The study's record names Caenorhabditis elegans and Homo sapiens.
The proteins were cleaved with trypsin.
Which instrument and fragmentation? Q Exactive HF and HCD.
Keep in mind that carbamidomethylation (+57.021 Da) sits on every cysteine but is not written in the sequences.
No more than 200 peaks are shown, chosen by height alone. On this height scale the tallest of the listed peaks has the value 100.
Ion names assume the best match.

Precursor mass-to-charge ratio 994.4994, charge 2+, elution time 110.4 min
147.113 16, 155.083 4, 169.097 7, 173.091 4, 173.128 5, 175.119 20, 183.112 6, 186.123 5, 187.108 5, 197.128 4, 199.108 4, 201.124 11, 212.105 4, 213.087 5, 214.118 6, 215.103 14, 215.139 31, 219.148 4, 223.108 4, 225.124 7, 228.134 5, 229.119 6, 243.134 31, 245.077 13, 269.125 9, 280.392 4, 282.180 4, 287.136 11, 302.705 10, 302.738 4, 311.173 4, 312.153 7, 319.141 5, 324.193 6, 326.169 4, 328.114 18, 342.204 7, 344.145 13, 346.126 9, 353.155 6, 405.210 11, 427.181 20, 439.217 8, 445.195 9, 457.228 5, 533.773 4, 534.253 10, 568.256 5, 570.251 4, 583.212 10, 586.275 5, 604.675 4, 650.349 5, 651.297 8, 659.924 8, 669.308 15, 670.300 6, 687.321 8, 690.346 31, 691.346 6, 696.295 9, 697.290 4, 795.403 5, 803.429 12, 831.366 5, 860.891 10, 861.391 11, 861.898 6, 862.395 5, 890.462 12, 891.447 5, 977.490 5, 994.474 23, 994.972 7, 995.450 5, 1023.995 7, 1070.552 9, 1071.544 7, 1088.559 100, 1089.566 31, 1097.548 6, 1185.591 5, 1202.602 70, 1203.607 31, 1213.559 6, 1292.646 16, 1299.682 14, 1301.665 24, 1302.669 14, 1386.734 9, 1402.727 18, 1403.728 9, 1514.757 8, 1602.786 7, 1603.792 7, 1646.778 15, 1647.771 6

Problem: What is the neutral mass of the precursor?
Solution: It is 1986.984 Da, since (m/z − 1.00728) × 2 gives that value.

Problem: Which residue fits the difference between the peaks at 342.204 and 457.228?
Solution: The residue matching the gap of 115.024 is aspartate (D), residue mass 115.027.

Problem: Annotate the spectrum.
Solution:
internal TV-CO: 173.128
y1: 175.119
internal TV-H2O: 183.112
internal VN-CO: 186.123
internal VD-CO: 187.108
internal PT: 199.108
internal TV: 201.124
internal NP: 212.105
internal VN: 214.118
internal VD: 215.103
a2: 215.139
b2-H2O: 225.124
internal VE: 229.119
b2: 243.134
internal DE: 245.077
y2-NH3: 287.136
internal VNP: 311.173
b3-H2O: 324.193
internal DET-H2O: 328.114
b3: 342.204
internal VDE: 344.145
internal DET: 346.126
y3: 405.210
b4-H2O: 439.217
internal VDET: 445.195
b4: 457.228
y4: 534.253
b5-H2O: 568.256
b5: 586.275
b6-H2O: 669.308
b6: 687.321
y6: 690.346
y6 M+1: 691.346
y7: 803.429
y8: 890.462
y10-H2O: 1070.552
y10: 1088.559
y10 M+1: 1089.566
y11-NH3: 1185.591
y11: 1202.602
y11 M+1: 1203.607
y12: 1301.665
y12 M+1: 1302.669
y13: 1402.727
y13 M+1: 1403.728
y14-NH3: 1514.757
y15: 1646.778
y15 M+1: 1647.771

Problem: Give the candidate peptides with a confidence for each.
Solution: EIVDETVNPTSIGVETER (0.99)